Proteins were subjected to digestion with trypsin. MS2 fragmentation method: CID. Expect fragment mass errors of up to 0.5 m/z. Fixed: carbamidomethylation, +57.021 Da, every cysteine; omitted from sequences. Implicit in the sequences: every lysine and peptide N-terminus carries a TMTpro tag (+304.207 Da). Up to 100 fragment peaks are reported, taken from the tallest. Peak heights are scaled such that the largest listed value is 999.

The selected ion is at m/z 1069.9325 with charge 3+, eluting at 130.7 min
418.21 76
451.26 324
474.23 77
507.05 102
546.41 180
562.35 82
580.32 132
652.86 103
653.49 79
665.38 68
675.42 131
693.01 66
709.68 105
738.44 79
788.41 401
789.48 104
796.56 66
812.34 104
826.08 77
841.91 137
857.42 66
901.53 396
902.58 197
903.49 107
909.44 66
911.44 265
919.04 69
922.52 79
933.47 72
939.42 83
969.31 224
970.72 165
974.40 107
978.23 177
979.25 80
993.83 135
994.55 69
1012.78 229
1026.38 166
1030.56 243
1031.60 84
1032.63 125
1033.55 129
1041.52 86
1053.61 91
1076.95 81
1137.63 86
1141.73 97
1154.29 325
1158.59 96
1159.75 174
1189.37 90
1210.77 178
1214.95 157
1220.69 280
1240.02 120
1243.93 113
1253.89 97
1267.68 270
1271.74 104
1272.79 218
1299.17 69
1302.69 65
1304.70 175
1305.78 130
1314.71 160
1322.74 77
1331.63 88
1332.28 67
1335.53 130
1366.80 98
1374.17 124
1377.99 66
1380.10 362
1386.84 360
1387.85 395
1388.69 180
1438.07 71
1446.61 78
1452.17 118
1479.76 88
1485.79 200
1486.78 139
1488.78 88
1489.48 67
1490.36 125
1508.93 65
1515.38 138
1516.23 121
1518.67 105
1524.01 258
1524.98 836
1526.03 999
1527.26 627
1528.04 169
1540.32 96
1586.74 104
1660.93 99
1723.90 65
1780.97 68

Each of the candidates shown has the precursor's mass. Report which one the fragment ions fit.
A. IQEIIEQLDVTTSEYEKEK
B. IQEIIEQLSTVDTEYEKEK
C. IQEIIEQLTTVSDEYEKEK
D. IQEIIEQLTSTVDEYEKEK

Answer: A

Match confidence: 99%
Fragment assignments:
m/z 788.41: b4
m/z 901.53: b5
m/z 1386.84: b9 or y18-H2O(2+)
m/z 1154.29: y14(2+)
m/z 451.26: y1
m/z 1267.68: y16(2+)
m/z 911.44: y10(2+)
m/z 1030.56: b6
m/z 969.31: y11(2+)
m/z 1485.79: b10
m/z 902.58: b5 13C
m/z 546.41: b2
m/z 1210.77: y15(2+)
m/z 1304.70: y5
m/z 1314.71: b17(2+)
m/z 1486.78: b10 13C
m/z 580.32: y2
m/z 675.42: b3
m/z 1305.78: y5 13C
m/z 789.48: b4 13C
m/z 1271.74: b8
m/z 1586.74: b11
m/z 652.86: y5(2+)
m/z 1141.73: y4
m/z 1158.59: b7
m/z 1331.63: y17(2+)
m/z 1031.60: b6 13C
m/z 562.35: y2-H2O
m/z 1322.74: y17-H2O(2+)
m/z 418.21: b1
m/z 994.55: y3-H2O